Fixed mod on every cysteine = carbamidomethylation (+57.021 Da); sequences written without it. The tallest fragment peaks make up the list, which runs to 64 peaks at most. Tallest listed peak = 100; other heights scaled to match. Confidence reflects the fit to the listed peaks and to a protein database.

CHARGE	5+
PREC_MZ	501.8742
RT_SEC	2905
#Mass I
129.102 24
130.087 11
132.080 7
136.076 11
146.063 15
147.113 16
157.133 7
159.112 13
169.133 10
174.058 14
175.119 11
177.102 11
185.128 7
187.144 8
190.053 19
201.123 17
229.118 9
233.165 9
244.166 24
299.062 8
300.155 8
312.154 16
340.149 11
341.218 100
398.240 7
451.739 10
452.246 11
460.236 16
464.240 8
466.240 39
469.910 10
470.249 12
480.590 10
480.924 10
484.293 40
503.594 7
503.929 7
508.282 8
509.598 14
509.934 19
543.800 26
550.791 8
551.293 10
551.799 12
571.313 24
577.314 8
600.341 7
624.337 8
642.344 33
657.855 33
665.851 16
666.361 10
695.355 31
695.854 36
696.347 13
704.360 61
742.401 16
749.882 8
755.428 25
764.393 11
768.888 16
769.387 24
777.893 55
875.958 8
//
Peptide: no peptide assigned
Neutral mass: 2504.335 Da

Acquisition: The sample was taken from Homo sapiens. Protease for the digest: trypsin. Instrument and fragmentation method: Q Exactive, HCD.